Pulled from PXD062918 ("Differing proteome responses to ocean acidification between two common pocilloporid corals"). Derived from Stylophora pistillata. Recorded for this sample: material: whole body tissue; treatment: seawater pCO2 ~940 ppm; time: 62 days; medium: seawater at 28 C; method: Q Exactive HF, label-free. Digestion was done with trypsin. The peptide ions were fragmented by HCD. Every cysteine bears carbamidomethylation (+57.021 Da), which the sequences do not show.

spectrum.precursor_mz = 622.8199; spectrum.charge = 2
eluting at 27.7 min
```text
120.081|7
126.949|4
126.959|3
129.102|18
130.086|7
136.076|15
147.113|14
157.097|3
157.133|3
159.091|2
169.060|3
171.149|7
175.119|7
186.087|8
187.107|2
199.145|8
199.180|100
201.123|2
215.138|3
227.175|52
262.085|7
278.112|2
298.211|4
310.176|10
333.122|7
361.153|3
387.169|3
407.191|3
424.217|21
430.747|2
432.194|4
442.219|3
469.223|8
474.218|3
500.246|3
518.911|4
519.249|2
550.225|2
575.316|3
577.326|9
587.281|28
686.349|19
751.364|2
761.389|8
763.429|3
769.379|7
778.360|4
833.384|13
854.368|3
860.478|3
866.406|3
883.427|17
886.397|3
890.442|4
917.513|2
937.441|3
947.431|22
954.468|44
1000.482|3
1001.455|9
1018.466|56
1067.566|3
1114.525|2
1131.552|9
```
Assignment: LLANM(ox)VYNYK (0.99)
Modified residues: oxidation on M5; Chemical formula: C57H89N13O16S; Calculated monoisotopic mass: 1243.6271 Da; Precursor error: -1.5 ppm; Matched intensity: 77%; Cleavages seen: 9 of 9; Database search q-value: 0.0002; Protein match: Proteasome subunit beta (PSMB8, A0A2B4SUT2); Taxon: Stylophora pistillata; Neutral mass: 1243.625 Da; Order not fixed by the main ion series: none
Annotation: {"y1+": 147.113, "y2+": 310.176, "y3+": 424.217, "y4+": 587.281, "y5+": 686.349, "y6+": 833.384, "y7+": 947.431, "y7++": 474.218, "y8+": 1018.466, "y9+": 1131.552, "b2+": 227.175, "b3+": 298.211, "y1-H2O+": 129.102, "y1-NH3+": 130.086, "y3-NH3+": 407.191, "y7-CH4SO+": 883.427, "y7-CH4SO++": 442.219, "y8-CH4SO+": 954.468, "y9-NH3+": 1114.525, "a2+": 199.180, "internal AN": 186.087, "internal NM(ox)": 262.085, "internal YN": 278.112, "internal ANM(ox)": 333.122, "internal NM(ox)V": 361.153, "internal ANM(ox)V": 432.194, "immonium Y": 136.076}